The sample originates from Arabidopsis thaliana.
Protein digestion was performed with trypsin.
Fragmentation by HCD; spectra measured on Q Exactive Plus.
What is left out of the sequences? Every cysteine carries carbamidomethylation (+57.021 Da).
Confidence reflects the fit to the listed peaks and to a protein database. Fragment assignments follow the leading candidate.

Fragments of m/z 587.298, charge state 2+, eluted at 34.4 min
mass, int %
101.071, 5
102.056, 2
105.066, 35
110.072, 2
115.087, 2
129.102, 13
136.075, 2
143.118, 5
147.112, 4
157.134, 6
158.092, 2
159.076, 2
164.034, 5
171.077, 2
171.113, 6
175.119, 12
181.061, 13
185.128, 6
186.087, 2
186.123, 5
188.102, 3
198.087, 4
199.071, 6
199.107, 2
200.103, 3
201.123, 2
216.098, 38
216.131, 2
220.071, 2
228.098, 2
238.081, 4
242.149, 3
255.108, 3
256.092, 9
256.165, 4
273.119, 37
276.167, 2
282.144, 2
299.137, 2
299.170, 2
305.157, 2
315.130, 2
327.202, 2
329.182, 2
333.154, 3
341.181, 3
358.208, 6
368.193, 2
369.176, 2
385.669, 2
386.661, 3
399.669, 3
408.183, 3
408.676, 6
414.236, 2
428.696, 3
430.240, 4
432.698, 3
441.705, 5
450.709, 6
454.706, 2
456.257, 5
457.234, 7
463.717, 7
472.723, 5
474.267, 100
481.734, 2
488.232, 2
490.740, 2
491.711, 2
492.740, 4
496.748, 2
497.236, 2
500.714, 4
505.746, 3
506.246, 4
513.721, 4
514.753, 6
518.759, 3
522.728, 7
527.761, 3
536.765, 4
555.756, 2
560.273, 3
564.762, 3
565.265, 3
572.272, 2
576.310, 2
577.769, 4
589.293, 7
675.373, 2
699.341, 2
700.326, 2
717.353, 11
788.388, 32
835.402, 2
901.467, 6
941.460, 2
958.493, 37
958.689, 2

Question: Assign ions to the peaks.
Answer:
  101.071 immonium Q
  143.118 GL-CO internal
  157.134 LA-CO internal
  158.092 y(1)-NH3
  171.113 GL internal
  175.119 y(1)
  185.128 LA internal
  186.087 QG internal
  188.102 a(2)
  198.087 b(2)-H2O
  199.071 b(2)-NH3
  199.107 PT internal
  200.103 AQ internal
  216.098 b(2)
  242.149 GLA internal
  255.108 b(3)-H2O
  256.092 b(3)-NH3
  273.119 b(3)
  276.167 y(2)
  299.170 QGL internal
  315.130 AQD internal
  368.193 b(4)-H2O
  369.176 b(4)-NH3
  456.257 y(4)-H2O
  474.267 y(4)
  572.272 y(5)-NH3
  589.293 y(5)
  699.341 y(6)-H2O
  700.326 b(7)
  717.353 y(6)
  788.388 y(7)
  901.467 y(8)
  941.460 y(9)-NH3
  958.493 y(9)

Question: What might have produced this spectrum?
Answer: SQGLAQDPTTR [99%]